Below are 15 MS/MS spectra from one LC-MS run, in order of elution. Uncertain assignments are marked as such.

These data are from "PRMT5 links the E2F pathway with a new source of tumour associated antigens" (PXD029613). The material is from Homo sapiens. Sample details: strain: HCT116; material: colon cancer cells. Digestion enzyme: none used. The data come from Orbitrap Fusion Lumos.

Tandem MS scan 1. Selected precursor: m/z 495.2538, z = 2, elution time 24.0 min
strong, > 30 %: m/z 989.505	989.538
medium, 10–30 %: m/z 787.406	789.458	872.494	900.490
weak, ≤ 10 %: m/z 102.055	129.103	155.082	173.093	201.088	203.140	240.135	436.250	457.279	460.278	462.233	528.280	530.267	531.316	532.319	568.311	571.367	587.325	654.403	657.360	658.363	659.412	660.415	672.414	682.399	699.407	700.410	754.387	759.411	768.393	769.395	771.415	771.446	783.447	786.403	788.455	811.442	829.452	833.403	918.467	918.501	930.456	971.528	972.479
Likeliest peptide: RELESREA
Confidence: 0.65
Interpreted peaks:
parent: 989.505
y_2-H2O: 201.088
b_4: 528.280
y_4: 462.233
y_7: 833.403
b_6: 771.415
imm. E: 102.055
b_6-NH3: 754.387
Likely interfering peptide: AEEKAKEIA/2 at m/z 494.77, with y_2 203.140, y_4 460.278, y_5 531.316, b_6 657.360, y_6 659.412, b_7 786.403, y_7 788.455

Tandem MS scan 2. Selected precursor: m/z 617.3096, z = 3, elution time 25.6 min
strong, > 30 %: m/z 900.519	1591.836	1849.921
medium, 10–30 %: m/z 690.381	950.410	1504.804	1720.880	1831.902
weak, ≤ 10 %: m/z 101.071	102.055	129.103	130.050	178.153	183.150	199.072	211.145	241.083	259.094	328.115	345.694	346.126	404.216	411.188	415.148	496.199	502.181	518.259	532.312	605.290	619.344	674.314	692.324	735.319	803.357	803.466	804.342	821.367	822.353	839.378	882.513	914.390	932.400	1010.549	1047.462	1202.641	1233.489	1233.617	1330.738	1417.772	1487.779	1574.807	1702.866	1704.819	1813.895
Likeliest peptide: (ac)-SESSSKSSQPLASKQEK
Confidence: 0.99
Monoisotopic mass: 1848.9065 Da; Cleavages seen: 14 of 16; Species: Homo sapiens
Interpreted peaks:
parent: 1849.921
y_8: 900.519
y_15: 1591.836
y_6: 690.381
b_9: 950.410
y_14: 1504.804
y_16: 1720.880
y_13: 1417.772
b_9-H2O: 932.400
y_16-H2O: 1702.866
y_5: 619.344
y_7: 803.466
b_2-H2O: 241.083
y_11: 1202.641
b_8-H2O: 804.342
y_1-H2O: 129.103
b_8: 822.353
b_1: 130.050
y_12: 1330.738
b_3: 346.126
a_1: 102.055
b_10: 1047.462
y_15-NH3: 1574.807
internal PL-CO: 183.150
b_7: 735.319
y_14-NH3: 1487.779
b_4-H2O: 415.148
y_8-H2O: 882.513
y_4: 532.312
b_3-H2O: 328.115
b_2: 259.094
imm. Q: 101.071
y_3: 404.216
y_6 2+: 345.694
internal PL: 211.145
b_5-H2O: 502.181

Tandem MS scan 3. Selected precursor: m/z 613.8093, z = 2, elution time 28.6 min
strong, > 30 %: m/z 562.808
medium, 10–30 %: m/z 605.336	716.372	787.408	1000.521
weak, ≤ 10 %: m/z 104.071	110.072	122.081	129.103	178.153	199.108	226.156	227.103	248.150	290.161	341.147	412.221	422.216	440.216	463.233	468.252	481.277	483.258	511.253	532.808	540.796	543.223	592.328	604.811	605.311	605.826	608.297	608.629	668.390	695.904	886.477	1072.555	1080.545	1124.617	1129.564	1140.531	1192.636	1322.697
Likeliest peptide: PENVAPRSGATAG
Confidence: 0.99
Monoisotopic mass: 1225.6051 Da; Cleavages seen: 6 of 12; Species: Homo sapiens
Interpreted peaks:
y_11: 1000.521
y_9: 787.408
y_8: 716.372
y_12: 1129.564
b_2: 227.103
b_3: 341.147
b_11: 1080.545
y_10: 886.477
a_2: 199.108
a_4: 412.221
parent-H2O 2+: 604.811
b_5: 511.253
a_5: 483.258
b_4: 440.216

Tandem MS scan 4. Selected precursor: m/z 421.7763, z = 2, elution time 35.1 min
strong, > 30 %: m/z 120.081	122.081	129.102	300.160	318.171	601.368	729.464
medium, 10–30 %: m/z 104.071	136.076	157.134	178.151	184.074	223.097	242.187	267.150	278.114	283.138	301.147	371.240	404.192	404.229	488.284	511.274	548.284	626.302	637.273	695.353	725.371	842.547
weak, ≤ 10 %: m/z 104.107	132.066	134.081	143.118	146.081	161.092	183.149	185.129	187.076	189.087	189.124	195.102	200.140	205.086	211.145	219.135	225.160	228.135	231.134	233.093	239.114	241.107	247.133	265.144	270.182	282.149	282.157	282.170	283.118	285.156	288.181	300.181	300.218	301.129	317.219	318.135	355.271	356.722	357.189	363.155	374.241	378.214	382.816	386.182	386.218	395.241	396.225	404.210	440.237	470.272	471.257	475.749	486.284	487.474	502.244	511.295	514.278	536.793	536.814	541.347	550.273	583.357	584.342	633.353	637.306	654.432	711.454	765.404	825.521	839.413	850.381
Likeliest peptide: LKINGKVA
Confidence: 0.90
Monoisotopic mass: 841.5385 Da; Cleavages seen: 6 of 7
Interpreted peaks:
y_7: 729.464
y_6: 601.368
parent: 842.547
y_5: 488.284
b_2: 242.187
y_4: 374.241
b_3: 355.271
y_3: 317.219
b_2-NH3: 225.160
b_6: 654.432
y_2: 189.124
y_6-NH3: 584.342
y_7-NH3 2+: 356.722
y_5-NH3: 471.257

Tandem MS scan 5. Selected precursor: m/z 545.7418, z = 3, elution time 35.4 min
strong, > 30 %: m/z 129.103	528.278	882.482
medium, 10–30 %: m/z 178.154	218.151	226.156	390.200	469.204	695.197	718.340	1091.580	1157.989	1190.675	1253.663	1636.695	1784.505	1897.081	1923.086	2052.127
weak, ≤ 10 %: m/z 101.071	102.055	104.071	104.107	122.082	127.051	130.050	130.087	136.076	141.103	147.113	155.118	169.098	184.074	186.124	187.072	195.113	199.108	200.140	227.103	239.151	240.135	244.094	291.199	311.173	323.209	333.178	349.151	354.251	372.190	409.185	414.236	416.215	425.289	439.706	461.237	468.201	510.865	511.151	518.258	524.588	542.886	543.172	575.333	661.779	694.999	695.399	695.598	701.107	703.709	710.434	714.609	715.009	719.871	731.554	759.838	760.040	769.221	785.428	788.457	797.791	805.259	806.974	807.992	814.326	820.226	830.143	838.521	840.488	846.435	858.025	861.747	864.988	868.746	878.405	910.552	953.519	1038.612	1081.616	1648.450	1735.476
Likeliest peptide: no peptide assigned

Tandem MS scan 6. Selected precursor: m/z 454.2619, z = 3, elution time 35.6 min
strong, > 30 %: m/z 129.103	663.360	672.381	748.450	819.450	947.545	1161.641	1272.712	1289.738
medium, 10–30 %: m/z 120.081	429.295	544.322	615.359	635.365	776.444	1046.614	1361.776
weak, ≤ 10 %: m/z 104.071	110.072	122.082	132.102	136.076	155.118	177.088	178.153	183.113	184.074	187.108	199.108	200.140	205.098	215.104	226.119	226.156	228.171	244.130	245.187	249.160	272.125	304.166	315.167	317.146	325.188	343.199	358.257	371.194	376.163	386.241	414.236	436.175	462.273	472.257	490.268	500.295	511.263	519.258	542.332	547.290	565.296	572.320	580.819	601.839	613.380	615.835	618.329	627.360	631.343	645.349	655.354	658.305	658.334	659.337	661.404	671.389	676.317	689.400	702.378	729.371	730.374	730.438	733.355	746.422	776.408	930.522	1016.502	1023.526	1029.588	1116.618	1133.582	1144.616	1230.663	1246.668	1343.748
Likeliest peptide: unknown

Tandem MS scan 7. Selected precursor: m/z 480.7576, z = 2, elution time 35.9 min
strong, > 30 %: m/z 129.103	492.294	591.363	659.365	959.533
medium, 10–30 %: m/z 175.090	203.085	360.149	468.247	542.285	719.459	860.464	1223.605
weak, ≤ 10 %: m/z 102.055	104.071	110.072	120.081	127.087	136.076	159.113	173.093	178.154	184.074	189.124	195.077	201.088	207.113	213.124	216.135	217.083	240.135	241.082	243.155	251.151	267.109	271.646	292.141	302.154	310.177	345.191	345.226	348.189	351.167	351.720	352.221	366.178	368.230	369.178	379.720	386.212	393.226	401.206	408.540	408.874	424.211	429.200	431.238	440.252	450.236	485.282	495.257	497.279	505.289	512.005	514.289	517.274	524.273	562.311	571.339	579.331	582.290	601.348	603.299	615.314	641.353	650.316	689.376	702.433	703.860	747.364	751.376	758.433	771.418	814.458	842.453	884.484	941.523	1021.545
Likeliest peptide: AMVPGHHIV
Confidence: 0.90
Monoisotopic mass: 959.5011 Da; Cleavages seen: 5 of 8; Species: Homo sapiens
Interpreted peaks:
y_6: 659.365
b_2: 203.085
a_2: 175.090
y_7: 758.433
imm. H: 110.072
y_3: 368.230
y_5: 562.311
y_7 2+: 379.720
b_3: 302.154
y_4: 505.289

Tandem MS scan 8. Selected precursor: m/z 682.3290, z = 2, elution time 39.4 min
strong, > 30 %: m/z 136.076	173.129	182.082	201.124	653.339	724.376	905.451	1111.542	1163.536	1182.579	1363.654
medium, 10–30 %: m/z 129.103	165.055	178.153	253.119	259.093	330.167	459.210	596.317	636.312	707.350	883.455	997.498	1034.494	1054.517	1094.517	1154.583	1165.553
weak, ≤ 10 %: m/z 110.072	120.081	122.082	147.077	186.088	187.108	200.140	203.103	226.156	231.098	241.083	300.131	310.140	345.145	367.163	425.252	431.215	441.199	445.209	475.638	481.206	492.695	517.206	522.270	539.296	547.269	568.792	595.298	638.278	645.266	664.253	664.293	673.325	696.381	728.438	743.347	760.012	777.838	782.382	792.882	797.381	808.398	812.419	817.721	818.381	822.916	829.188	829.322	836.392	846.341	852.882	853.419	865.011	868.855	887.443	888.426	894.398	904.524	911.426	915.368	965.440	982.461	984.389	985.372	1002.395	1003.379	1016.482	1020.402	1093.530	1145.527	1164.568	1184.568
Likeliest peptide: SLEEPKQANGGAY
Confidence: 0.99
Monoisotopic mass: 1362.6416 Da; Cleavages seen: 10 of 12; Species: Homo sapiens
Interpreted peaks:
y_9: 905.451
parent: 1363.654
y_1: 182.082
a_2: 173.129
b_11: 1111.542
b_12: 1182.579
b_2: 201.124
y_11: 1163.536
imm. Y: 136.076
y_10: 1034.494
b_11-NH3: 1094.517
a_12: 1154.583
b_3: 330.167
b_9: 997.498
b_10: 1054.517
y_2: 253.119
b_4: 459.210
internal EE: 259.093
b_8: 883.455
b_12-NH3: 1165.553
internal PKQANG: 596.317
b_12-H2O: 1164.568
b_7: 812.419
internal PK: 226.156
y_10-H2O: 1016.482
parent-H2O 2+: 673.325
y_9-NH3: 888.426
internal EE-H2O: 241.083
y_11-H2O: 1145.527
internal PKQAN: 539.296
b_11-H2O 2+: 547.269
internal AN: 186.088
y_5: 481.206
y_4: 367.163
internal EE-CO: 231.098
y_8: 808.398
internal PKQA: 425.252
internal ANGG: 300.131
a_4: 431.215
b_11-H2O: 1093.530
b_4-H2O: 441.199
y_3: 310.140

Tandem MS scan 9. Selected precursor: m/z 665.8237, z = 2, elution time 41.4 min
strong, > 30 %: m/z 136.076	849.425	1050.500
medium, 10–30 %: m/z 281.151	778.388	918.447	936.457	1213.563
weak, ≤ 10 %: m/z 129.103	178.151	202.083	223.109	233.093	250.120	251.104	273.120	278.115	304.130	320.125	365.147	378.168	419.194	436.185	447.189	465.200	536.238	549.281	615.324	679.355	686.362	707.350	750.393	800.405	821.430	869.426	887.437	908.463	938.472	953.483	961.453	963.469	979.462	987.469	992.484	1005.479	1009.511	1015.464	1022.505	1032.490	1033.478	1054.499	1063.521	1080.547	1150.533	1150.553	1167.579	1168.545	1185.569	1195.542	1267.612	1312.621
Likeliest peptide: YSAARSAAASNYV
Confidence: 0.99
Monoisotopic mass: 1329.6313 Da; Cleavages seen: 11 of 12; Species: Homo sapiens
Interpreted peaks:
b_11: 1050.500
imm. Y: 136.076
b_9: 849.425
b_12: 1213.563
b_10: 936.457
b_8: 778.388
y_2: 281.151
b_10-H2O: 918.447
b_11-H2O: 1032.490
a_11: 1022.505
a_12: 1185.569
b_7: 707.350
a_9: 821.430
y_11: 1080.547
internal NY-CO: 250.120
y_11-NH3: 1063.521
b_11-NH3: 1033.478
a_2: 223.109
y_12-NH3: 1150.553
internal SN: 202.083
b_2: 251.104
a_8: 750.393
internal SNY: 365.147
internal NY: 278.115
a_10: 908.463
y_12: 1167.579
y_10: 1009.511
b_5: 549.281
b_2-H2O: 233.093
y_4-NH3: 465.200
b_3-H2O: 304.130
y_3-NH3: 378.168
y_5-NH3: 536.238
internal ASNY: 436.185
y_9: 938.472
y_10-NH3: 992.484
a_7: 679.355
internal ASN: 273.120

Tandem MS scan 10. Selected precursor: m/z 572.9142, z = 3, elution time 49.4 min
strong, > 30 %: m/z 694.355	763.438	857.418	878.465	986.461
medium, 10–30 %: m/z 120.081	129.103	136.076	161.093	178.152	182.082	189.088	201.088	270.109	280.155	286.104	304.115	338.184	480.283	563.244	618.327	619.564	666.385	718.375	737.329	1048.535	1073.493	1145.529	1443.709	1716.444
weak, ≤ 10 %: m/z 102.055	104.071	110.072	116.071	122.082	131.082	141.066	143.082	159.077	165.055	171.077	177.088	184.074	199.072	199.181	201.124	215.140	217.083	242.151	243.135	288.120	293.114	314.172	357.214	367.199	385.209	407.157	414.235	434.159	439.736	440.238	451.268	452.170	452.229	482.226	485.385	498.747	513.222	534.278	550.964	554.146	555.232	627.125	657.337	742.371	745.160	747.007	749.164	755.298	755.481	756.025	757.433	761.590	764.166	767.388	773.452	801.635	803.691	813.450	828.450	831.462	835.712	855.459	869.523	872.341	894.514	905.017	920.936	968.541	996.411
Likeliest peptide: none found
A peptide near this m/z would explain some peaks: ASEYDQIRY/2 at m/z 572.77, with b_2 159.077, y_1 182.082, b_3 288.120, y_2 338.184, y_3 451.268, y_5 694.355, y_6 857.418, y_7 986.461, y_8 1073.493

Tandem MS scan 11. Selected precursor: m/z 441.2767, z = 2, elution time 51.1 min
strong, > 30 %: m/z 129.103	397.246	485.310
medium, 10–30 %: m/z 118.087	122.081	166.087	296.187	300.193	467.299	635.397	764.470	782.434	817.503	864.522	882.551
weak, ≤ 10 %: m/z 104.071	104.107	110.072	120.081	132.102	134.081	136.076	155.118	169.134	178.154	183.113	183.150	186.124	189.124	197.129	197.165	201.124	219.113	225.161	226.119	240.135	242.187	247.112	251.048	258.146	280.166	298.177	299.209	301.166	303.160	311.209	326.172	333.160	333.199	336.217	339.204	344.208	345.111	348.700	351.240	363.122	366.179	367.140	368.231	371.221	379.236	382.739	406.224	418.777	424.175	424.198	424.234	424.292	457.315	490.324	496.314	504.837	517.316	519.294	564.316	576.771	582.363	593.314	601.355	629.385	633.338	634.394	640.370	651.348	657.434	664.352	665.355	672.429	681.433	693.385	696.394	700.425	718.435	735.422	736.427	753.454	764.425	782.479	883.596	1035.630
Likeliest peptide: KEVKPPAL
Confidence: 0.90
Monoisotopic mass: 880.5382 Da; Cleavages seen: 5 of 7; Species: Homo sapiens
Interpreted peaks:
y_4: 397.246
b_4: 485.310
y_3: 300.193
b_4-H2O: 467.299
a_4: 457.315
y_7-NH3: 736.427
b_5: 582.363
y_1: 132.102
b_2-H2O: 240.135
y_7: 753.454
y_4-H2O: 379.236
b_3-H2O: 339.204
b_2: 258.146

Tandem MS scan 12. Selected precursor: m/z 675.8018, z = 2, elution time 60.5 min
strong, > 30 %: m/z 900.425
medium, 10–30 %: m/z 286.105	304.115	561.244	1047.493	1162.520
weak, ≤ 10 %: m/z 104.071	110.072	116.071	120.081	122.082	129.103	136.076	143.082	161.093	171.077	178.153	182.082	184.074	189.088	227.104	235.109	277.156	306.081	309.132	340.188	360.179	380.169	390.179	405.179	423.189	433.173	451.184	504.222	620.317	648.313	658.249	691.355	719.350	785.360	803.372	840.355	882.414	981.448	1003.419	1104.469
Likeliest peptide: STDFPELGGGHAY
Confidence: 0.99
Monoisotopic mass: 1349.5888 Da; Cleavages seen: 8 of 12; Species: Homo sapiens
Interpreted peaks:
y_9: 900.425
b_3: 304.115
y_10: 1047.493
b_3-H2O: 286.105
y_11: 1162.520
y_6: 561.244
y_8: 803.372
a_4: 423.189
b_2: 189.088
y_2-H2O: 235.109
b_4: 451.184
y_9-H2O: 882.414
imm. F: 120.081
b_2-H2O: 171.077
a_2: 161.093
y_5: 504.222
y_3: 390.179
imm. Y: 136.076
internal PE: 227.104
internal PEL: 340.188
y_1: 182.082
y_8-H2O: 785.360
b_4-H2O: 433.173
internal GGGH: 309.132
imm. H: 110.072

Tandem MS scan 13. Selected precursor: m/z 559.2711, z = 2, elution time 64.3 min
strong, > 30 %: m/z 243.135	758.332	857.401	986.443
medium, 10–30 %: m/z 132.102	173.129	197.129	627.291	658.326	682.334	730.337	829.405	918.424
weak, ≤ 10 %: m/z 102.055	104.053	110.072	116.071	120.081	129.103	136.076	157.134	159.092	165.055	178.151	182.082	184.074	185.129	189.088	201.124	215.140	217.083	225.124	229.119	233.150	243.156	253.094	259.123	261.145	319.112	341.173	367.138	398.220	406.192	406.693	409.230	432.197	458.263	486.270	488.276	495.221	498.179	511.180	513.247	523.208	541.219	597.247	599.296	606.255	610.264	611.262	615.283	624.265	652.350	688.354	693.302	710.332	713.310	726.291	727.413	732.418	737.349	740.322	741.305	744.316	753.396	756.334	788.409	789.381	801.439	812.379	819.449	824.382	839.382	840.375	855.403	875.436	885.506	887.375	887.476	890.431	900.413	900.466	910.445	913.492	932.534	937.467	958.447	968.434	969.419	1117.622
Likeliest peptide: FLHDNMVEI
Confidence: 0.95
Monoisotopic mass: 1116.5274 Da; Cleavages seen: 6 of 8; Species: Homo sapiens
Interpreted peaks:
b_6: 758.332
b_7: 857.401
y_2-H2O: 243.135
b_8: 986.443
a_7: 829.405
y_1: 132.102
a_6: 730.337
b_5: 627.291
b_6-NH3: 741.305
b_7-NH3: 840.375
y_2: 261.145
internal VE-CO: 201.124
b_3: 398.220
b_4: 513.247
imm. E: 102.055
b_8-NH3: 969.419
a_8: 958.447
imm. F: 120.081
internal HDNM: 498.179
internal VE: 229.119
imm. H: 110.072
b_5-NH3: 610.264
b_6-H2O: 740.322
internal HD: 253.094
b_7-H2O: 839.382
internal HDN: 367.138
a_5: 599.296
imm. M: 104.053
b_8-H2O: 968.434

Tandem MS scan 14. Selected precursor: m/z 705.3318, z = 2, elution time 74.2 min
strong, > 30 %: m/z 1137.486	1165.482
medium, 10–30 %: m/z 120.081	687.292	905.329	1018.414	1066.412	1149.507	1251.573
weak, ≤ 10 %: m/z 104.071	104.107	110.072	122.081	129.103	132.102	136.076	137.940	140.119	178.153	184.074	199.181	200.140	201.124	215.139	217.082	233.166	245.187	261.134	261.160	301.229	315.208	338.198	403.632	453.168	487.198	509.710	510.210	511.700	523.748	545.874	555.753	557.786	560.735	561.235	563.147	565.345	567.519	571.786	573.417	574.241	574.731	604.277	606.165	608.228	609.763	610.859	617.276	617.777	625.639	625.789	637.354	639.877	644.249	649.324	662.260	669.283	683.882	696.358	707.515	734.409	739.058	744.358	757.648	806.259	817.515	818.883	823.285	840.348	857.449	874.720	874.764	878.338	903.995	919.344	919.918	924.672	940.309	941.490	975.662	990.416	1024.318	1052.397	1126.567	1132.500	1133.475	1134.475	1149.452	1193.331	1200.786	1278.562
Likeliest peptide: no peptide assigned

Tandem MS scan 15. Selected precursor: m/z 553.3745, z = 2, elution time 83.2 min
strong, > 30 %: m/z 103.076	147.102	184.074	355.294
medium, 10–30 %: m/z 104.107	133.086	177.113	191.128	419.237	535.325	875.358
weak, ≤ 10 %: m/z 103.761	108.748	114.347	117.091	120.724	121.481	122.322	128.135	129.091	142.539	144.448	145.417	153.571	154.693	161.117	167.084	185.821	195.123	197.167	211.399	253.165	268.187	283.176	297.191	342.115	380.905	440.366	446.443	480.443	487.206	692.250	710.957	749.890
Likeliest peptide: not identified